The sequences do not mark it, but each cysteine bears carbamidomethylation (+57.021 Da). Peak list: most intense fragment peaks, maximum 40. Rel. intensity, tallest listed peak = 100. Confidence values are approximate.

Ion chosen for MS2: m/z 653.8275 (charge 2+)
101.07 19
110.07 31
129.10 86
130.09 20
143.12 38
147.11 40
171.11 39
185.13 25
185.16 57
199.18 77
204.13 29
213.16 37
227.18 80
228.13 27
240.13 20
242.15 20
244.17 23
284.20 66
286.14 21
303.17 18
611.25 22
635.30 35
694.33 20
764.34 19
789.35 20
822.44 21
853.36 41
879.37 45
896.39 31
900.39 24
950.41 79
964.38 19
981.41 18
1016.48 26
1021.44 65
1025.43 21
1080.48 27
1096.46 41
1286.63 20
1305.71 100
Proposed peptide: LLVQNQGEM[Oxidation]MK (0.55); else LLVQNQGEMM[Oxidation]K (0.45)
Positional isomers that this scan does not fully resolve.
Source protein: ADP/ATP translocase (Tb10.61.1810, Q388C4)
Organism: Trypanosoma brucei
Identified fragments, taking the likeliest candidate:
147.11 y1
611.25 y5
853.36 y7
981.41 y8
1080.48 y9
227.18 b2
129.10 y1-H2O
130.09 y1-NH3
964.38 y8-NH3
1016.48 y9-CH4SO
199.18 a2
101.07 imm(Q)

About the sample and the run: Sample from Trypanosoma brucei. Proteins were subjected to digestion with trypsin. The mass spectrometer used for acquisition was Q Exactive. The peak lists were processed by MaxQuant, which moves fragments of known charge to their 1+ m/z.